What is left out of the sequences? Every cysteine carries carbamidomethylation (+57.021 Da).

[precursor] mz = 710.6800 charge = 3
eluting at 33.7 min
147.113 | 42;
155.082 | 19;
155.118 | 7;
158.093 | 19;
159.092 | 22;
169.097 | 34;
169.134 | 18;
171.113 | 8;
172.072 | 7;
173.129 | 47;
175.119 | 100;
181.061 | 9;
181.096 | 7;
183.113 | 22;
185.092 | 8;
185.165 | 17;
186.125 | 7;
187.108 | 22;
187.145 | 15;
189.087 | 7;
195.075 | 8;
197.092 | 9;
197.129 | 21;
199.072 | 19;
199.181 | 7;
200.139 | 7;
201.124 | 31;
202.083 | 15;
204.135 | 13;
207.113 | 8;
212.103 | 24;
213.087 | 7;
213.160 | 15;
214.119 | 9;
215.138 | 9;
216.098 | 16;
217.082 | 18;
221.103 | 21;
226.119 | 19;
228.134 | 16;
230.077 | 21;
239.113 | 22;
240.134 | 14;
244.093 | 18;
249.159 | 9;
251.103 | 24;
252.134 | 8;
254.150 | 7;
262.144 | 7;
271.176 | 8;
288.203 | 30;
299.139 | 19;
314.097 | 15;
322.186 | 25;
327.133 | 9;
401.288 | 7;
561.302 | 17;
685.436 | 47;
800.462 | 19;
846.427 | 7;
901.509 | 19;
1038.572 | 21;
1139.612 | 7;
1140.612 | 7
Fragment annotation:
y1 +R 175.119
y2 +L 288.203
y3 +L 401.288
y6 +AVN 685.436
y7 +D 800.462
y8 +T 901.509
y9 +H 1038.572
y10 +T 1139.612
b2 +VN 214.119
y1-NH3 158.093
y2-NH3 271.176
y10-H2O^2 561.302
b2-NH3 197.092
a2 186.125
y10 M+1 1140.612
Assignment: VNDTDVTNMTHTDAVNLLR as its M+1 isotope (more likely than not) / VNDTDVTN[Deamidated]MTHTDAVNLLR (less likely)
Species: Homo sapiens | Precursor neutral mass: 2129.018 Da (M+1 peak)

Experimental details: The sample derives from Homo sapiens. Cleaved with trypsin. The experiment used HCD for fragmentation.